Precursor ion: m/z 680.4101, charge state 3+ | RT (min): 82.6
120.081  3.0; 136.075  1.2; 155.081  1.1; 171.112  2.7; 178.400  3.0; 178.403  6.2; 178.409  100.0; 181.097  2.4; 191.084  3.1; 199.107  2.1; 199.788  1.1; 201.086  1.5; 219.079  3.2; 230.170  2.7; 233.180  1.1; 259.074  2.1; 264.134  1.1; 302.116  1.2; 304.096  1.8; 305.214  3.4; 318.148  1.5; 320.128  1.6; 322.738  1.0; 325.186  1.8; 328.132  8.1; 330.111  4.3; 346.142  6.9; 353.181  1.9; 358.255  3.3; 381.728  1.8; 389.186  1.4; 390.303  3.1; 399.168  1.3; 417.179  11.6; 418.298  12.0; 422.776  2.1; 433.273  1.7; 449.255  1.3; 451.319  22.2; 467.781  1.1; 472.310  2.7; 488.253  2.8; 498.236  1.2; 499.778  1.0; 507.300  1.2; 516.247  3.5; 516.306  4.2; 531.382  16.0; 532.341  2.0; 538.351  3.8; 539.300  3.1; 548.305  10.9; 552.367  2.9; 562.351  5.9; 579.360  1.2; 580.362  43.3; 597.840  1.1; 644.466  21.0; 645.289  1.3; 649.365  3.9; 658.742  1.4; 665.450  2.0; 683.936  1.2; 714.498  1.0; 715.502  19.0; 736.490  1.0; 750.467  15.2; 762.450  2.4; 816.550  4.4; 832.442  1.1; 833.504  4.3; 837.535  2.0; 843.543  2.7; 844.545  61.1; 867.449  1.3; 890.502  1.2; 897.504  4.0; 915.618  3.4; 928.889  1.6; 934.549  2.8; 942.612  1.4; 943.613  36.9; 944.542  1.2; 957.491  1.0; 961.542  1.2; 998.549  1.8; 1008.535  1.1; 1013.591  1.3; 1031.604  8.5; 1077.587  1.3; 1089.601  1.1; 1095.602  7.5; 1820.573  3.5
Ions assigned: y1 +K(tmtpro) at 451.319, y2 +T at 552.367, y3 +L at 665.450, y4 +A at 736.490, y5 +T at 837.535, b3 +(tmtpro)-C(cam)LA at 649.365, b4 +L at 762.450, b5 +Q at 890.502, b6 +A at 961.542, b7 +Q at 1089.601, whole tag at 305.214
Candidates, best first: {"(tmtpro)-C(cam)LALQAQITALTK(tmtpro)": "fairly high"}
Modifications: a TMTpro tag on the N-terminus, carbamidomethylation on C1 and a TMTpro tag on K13
Chemical formula: C78[13C]14H161N19[15N]4O25S
Matched intensity: 8%
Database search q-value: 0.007
Source protein: FK506-binding protein 15 (FKBP15, Q5T1M5)
Precursor neutral mass: 2038.208 Da
Residues whose order the peaks leave open: C1-A3

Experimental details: Taxonomy: Homo sapiens. The sample: strain: HCT116; material: cell lysate; extract: soluble fraction after 48-58 °C heat gradient; multiplexed treatments: water control, O-acetyl-ADP-ribose, ADP-ribose, nicotinamide, NAD, AMP (1 mM each). The digest was prepared with trypsin. Instrument and fragmentation method: Orbitrap Fusion Lumos, HCD.